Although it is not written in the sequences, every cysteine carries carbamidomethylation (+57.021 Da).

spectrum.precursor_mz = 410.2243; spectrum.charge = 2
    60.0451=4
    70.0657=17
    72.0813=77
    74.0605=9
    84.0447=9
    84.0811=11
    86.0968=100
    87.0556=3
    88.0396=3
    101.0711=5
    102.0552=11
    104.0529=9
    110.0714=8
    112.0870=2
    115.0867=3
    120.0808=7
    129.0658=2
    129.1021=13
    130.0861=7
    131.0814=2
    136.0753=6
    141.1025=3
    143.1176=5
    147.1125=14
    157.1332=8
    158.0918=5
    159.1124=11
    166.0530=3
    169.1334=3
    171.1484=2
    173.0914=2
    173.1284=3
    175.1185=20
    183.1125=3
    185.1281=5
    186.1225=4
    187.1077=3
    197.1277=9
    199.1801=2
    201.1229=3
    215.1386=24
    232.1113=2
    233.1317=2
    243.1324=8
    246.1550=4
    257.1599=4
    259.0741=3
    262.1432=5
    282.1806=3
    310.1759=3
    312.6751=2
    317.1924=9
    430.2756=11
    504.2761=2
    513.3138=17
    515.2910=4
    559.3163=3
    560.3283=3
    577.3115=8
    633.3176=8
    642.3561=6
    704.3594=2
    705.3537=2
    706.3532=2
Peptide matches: {"LEM(ox)LAAR": "confident"}
Mods: oxidation on M3
Elemental formula: C34H62N10O11S
Theoretical neutral mass: 818.4320 Da
Precursor mass error: +2.5 ppm
Explained intensity: 44%
Species: Danio rerio
Precursor neutral mass: 818.434 Da
Fragment matches:
- 84.04: immonium E-H2O
- 86.10: immonium L/I
- 102.06: immonium E
- 104.05: immonium M
- 112.09: immonium R-NH3
- 158.09: y1-NH3
- 175.12: y1
- 215.14: a2
- 243.13: b2
- 246.16: y2
- 317.19: y3
- 430.28: y4
- 513.31: y5-CH4SO
- 577.31: y5
- 642.36: y6-CH4SO
- 706.35: y6

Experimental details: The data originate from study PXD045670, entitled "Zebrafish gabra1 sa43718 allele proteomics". The sample was taken from Danio rerio. The peptides result from digestion with trypsin. Instrument = Q Exactive.